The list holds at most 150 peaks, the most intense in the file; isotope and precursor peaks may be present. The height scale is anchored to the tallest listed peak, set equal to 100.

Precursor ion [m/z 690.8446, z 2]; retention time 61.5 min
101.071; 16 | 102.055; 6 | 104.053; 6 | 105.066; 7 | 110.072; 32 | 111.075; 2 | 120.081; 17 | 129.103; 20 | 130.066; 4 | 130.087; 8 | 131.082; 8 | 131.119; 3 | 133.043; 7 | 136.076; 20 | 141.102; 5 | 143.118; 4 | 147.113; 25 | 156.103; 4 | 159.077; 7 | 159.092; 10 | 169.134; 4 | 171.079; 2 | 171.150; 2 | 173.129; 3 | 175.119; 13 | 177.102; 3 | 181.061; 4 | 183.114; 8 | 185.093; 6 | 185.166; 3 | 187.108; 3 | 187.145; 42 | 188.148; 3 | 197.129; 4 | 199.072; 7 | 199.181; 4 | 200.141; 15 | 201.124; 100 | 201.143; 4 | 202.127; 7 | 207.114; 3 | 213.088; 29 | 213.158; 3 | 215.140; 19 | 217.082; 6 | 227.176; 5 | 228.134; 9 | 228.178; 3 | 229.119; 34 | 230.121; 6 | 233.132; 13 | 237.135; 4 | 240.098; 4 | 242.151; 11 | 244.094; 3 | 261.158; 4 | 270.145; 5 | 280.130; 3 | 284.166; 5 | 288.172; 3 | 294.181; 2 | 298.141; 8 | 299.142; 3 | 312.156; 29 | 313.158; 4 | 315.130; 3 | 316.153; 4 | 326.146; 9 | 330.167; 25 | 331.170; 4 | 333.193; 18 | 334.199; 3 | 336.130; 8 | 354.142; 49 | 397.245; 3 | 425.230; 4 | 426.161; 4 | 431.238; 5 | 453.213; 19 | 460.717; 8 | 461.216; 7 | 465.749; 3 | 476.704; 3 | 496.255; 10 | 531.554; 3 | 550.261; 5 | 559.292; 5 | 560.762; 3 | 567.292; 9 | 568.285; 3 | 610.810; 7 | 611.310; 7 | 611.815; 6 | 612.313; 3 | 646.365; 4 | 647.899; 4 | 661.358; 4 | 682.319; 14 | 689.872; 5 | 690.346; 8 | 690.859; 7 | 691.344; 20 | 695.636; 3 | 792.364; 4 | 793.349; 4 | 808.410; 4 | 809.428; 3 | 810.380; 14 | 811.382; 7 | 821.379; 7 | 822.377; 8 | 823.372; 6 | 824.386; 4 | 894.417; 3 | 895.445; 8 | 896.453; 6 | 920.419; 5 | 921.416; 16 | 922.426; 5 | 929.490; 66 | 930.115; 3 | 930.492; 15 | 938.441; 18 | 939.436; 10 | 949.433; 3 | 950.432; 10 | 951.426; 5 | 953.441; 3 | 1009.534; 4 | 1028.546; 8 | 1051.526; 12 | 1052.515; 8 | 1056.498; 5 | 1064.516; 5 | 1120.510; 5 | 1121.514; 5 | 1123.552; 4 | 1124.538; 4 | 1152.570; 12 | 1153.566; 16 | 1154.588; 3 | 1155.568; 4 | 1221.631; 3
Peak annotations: 201.124 is a2 | 229.119 is b2 | 312.156 is b3-H2O | 330.167 is b3 | 147.113 is y1 | 136.076 is imm Y | 129.103 is y1-H2O | 938.441 is y7 | 333.193 is y2 | 1153.566 is y9 isotope | 101.071 is imm Q | 921.416 is y7-NH3 | 682.319 is y5 | 810.380 is y6 | 1051.526 is y8 | 1152.570 is y9 | 159.092 is imm W | 496.255 is y3 | 567.292 is y4 | 460.717 is y7-H2O^2+ | 130.087 is y1-NH3 | 811.382 is y6 isotope | 461.216 is y7-H2O^2+ isotope | 202.127 is a2 isotope | 230.121 is b2 isotope | 922.426 is y7-NH3 isotope | 313.158 is b3-H2O isotope | 792.364 is y6-H2O | 331.170 is b3 isotope | 793.349 is y6-NH3 | 334.199 is y2 isotope | 315.130 is internal-QDA
Best match: DITLQQDAYWK 0.99
Modified residues: none
Monoisotopic mass: 1379.6721 Da
Source protein: Microtubule-associated protein 1A (Map1a, Q9QYR6)
Protein's organism: Mus musculus
Neutral mass: 1379.675 Da
Stretches of unproven order: D1-I2

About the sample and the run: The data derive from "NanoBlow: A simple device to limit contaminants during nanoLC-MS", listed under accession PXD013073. The sample derives from Mus musculus. Sample conditions: material: brain tryptic digest; dose: 100 ng peptide injected. Digest: trypsin. How were the spectra acquired? On Q Exactive, using HCD.